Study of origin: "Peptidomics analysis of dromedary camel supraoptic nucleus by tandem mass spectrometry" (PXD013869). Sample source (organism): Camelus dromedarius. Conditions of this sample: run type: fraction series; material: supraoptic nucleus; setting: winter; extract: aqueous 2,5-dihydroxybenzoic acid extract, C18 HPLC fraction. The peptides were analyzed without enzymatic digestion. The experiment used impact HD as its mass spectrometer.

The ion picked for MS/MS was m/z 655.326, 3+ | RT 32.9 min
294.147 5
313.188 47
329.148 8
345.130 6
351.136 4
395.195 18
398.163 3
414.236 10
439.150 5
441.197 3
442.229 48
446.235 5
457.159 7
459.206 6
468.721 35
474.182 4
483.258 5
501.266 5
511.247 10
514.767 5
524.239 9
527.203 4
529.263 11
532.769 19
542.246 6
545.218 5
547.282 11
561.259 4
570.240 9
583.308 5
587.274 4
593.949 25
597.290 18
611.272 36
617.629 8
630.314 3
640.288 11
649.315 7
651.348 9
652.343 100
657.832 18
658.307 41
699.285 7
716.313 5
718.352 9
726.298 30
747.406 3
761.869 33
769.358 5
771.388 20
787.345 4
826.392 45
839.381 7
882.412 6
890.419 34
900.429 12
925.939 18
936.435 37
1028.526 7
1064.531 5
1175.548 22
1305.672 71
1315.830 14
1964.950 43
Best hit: IAQESEIEKPIDSETKM[+15.9949]
Conf.: firm
Modifications: oxidation on M17
Elemental formula: C82H138N20O33S
Intensity explained: 63%
Bond coverage: 15 of 16
From protein: Amino acid transporter (Cadr_000004080, A0A5N4ECJ4)
Location: 419-435
Taxon: Camelus dromedarius
Precursor neutral mass: 1962.956 Da
Order not shown by the fragments: K16-M17
Explained peaks:
| m/z | ion |
|---|---|
| 294.147 | y2 |
| 395.195 | y3 |
| 524.239 | y4 |
| 611.272 | y5 |
| 726.298 | y6 |
| 839.381 | y7 |
| 936.435 | y8 |
| 468.721 | y8 2+ |
| 1064.531 | y9 |
| 532.769 | y9 2+ |
| 597.290 | y10 2+ |
| 718.352 | y12 2+ |
| 761.869 | y13 2+ |
| 826.392 | y14 2+ |
| 890.419 | y15 2+ |
| 593.949 | y15 3+ |
| 925.939 | y16 2+ |
| 617.629 | y16 3+ |
| 313.188 | b3 |
| 442.229 | b4 |
| 529.263 | b5 |
| 658.307 | b6 |
| 771.388 | b7 |
| 900.429 | b8 |
| 1028.526 | b9 |
| 514.767 | b9 2+ |
| 511.247 | b5-H2O |
| 640.288 | b6-H2O |
| 414.236 | a4 |
| 501.266 | a5 |
| 630.314 | a6 |
| 649.315 | p-H2O 3+ |
| 329.148 | internal AQE |
| 459.206 | internal ESEI |
| 474.182 | internal QESE |
| 542.246 | internal PIDSE |